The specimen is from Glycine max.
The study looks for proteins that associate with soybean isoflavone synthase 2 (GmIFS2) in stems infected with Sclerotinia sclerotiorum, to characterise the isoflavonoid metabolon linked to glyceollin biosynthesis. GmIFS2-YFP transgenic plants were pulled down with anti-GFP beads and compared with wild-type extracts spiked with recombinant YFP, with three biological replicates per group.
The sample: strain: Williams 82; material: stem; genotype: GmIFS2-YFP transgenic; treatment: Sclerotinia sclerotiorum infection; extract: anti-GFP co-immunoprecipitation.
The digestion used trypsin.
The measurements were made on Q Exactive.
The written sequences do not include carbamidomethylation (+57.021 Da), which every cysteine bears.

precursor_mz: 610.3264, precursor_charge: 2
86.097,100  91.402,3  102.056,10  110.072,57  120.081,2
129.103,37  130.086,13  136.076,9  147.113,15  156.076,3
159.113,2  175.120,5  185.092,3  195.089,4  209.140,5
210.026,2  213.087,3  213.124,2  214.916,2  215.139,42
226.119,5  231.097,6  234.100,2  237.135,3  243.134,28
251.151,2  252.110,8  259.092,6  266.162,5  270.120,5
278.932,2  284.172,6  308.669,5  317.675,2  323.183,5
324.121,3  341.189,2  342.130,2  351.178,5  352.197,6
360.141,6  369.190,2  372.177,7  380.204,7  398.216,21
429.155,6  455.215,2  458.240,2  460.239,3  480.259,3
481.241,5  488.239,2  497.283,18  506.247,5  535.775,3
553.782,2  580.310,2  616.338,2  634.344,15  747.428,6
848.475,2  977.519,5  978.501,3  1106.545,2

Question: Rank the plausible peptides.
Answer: IEETLHVGGHK
Confidence: very high
Alternative assignments: -

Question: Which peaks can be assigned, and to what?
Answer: 86.097 [imm L/I], 102.056 [imm E], 110.072 [imm H], 129.103 [y1-H2O], 130.086 [y1-NH3], 147.113 [y1], 195.089 [int GH], 209.140 [int HV-CO], 213.087 [int ET-H2O], 215.139 [a2], 231.097 [int ET], 237.135 [int HV], 243.134 [b2], 251.151 [int LH], 252.110 [int GGH], 259.092 [int EE], 266.162 [y2-H2O], 284.172 [y2], 317.675 [y6 2+], 323.183 [y3-H2O], 342.130 [int EET-H2O], 351.178 [int HVGG], 352.197 [int TLH], 360.141 [int EET], 372.177 [b3], 380.204 [y4-H2O], 398.216 [y4], 455.215 [b4-H2O], 480.259 [y5-NH3], 481.241 [int ETLH], 497.283 [y5], 553.782 [y10 2+], 634.344 [y6], 747.428 [y7], 848.475 [y8], 977.519 [y9]

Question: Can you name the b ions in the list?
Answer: b2 and b3.